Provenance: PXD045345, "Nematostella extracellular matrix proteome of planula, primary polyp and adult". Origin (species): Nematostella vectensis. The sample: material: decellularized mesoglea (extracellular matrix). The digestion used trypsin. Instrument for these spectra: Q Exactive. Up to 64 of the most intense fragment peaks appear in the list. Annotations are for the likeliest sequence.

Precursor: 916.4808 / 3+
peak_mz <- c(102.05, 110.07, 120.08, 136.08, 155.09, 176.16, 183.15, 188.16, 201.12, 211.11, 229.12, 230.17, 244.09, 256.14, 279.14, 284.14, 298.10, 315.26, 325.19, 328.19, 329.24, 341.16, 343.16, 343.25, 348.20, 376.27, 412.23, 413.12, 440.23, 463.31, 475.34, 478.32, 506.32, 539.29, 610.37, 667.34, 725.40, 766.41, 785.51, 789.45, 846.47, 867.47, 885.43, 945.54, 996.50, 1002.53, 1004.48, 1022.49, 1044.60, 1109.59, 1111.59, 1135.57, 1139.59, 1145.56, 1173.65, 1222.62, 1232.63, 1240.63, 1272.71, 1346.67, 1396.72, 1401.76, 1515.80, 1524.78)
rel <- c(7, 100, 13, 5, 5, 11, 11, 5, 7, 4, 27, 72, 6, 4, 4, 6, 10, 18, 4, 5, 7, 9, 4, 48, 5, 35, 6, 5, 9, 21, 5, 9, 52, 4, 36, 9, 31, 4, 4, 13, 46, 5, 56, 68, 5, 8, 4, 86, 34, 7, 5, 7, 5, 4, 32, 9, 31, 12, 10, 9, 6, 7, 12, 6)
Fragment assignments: y1 376.27, y2 463.31, y3 610.37, y4 725.40, y5 885.43, y6 1022.49, y7 1135.57, y8 1232.63, y9 1346.67, b1 343.25, b2 506.32, b4 789.45, b5 846.47, b6 945.54, b7 1044.60, b8 1173.65, b9 1272.71, b10 1401.76, b11 1515.80, y6-H2O 1004.48, a1 315.26, a2 478.32, internal VE-CO 201.12, internal VE-H2O 211.11, internal VE 229.12, internal EN 244.09, internal PW-CO 256.14, internal PW 284.14, internal HC(+57.02) 298.10, internal NPI 325.19, internal VVE 328.19, internal PWG 341.16, internal VEN 343.16, internal PIH 348.20, internal HC(+57.02)D 413.12, internal PWGV 440.23, internal PWGVV 539.29, E immonium 102.05, H immonium 110.07, F immonium 120.08, Y immonium 136.08, tag ion 230.17
Proposed peptides:
* (+229.16)-LYPWGVVEVENPIHC(+57.02)DFSK(+229.16) [high, 99%]
Mods: a TMT 6/10/11-plex tag on the N-terminus, carbamidomethylation on C15 and a TMT 6/10/11-plex tag on K19; Formula: C122[13C]8H193N27[15N]2O34S; Calculated mass: 2746.4195 Da; Precursor error: +0.4 ppm; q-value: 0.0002; Protein: Septin-type G domain-containing protein (NEMVEDRAFT_v1g130720, A7ST61); Residues: 244-262; Taxon: Nematostella vectensis; Precursor neutral mass: 2746.421 Da